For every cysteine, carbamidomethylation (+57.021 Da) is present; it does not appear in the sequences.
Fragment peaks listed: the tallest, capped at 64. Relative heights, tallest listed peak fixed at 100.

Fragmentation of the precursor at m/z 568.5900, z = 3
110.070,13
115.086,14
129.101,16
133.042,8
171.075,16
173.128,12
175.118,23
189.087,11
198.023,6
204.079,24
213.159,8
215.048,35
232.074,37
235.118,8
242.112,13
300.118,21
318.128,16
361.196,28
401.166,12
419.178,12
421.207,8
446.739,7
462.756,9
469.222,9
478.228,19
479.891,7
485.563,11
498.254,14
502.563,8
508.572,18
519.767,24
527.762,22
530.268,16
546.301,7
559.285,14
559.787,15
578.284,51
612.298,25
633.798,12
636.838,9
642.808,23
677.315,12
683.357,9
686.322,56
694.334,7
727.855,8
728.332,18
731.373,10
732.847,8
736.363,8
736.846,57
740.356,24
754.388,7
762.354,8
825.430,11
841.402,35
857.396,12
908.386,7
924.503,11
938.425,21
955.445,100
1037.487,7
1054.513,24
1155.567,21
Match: ACTSETVNTQNHWR
Probability correct: 99%
Modified residues: only the fixed ones; Chemical formula: C69H106N24O25S; Monoisotopic mass: 1702.7482 Da; Matched intensity: 67%; From protein: Micronemal protein 15 (MIC15, Q1PA41); Position in protein: 1637-1650; Protein's organism: Toxoplasma gondii
Explained peaks: 175.118 y(1), 361.196 y(2), 498.254 y(3), 612.298 y(4), 740.356 y(5), 841.402 y(6), 421.207 y(6)^2, 955.445 y(7), 478.228 y(7)^2, 1054.513 y(8), 527.762 y(8)^2, 1155.567 y(9), 578.284 y(9)^2, 642.808 y(10)^2, 686.322 y(11)^2, 736.846 y(12)^2, 232.074 b(2), 938.425 y(7)-NH3, 469.222 y(7)-H2O^2, 1037.487 y(8)-NH3, 633.798 y(10)-H2O^2, 677.315 y(11)-H2O^2, 728.332 y(12)-NH3^2, 204.079 a(2), 171.075 internal TS-H2O, 189.087 internal TS, 300.118 internal TSE-H2O, 318.128 internal TSE, 419.178 internal TSET, 110.070 Imm-H, 133.042 Imm-C(cam)

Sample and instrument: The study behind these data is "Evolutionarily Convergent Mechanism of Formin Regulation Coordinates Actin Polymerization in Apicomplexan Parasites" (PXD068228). Origin (species): Toxoplasma gondii ME49. Sample conditions: strain: ME49; extract: in-gel tryptic digest. Enzyme: trypsin. Data acquired on Orbitrap Eclipse.